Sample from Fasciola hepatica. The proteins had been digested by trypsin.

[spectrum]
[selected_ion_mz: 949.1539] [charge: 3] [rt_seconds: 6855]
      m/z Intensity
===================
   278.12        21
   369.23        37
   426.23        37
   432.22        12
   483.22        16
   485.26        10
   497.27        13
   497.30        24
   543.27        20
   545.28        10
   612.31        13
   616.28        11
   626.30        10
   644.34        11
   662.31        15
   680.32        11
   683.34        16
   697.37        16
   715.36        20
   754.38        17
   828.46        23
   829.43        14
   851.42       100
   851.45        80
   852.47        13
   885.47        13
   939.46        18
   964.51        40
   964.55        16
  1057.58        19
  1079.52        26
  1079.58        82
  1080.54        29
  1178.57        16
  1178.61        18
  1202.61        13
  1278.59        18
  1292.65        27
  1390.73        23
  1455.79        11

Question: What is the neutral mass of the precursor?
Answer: 2844.440 Da, calculated as (m/z − 1.00728) × 3.

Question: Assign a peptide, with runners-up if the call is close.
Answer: {"LVNDTTAIGTAYGLYNVDLPAADQPPR": "very strong, 99%"}

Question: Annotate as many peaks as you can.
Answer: y8 (851.45) | y9 (964.51) | y3 (369.23) | y8²⁺ (426.23) | y12 (1292.65) | b8 (828.46) | b14 (1390.73) | b5 (543.27) | b7 (715.36) | y11 (1178.61) | y7 (754.38) | internal-PAADQ (483.22) | y6 (683.34) | y5 (612.31) | b9 (885.47) | y23²⁺ (1202.61) | b6-H2O (626.30)

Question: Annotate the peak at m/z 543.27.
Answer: It is b5 at m/z 543.27: the first 5 residues (LVNDT), charge 1+.

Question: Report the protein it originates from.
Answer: Heat shock 70 kDa protein 4 (D915_008102, A0A4E0R492), residues 163 to 189.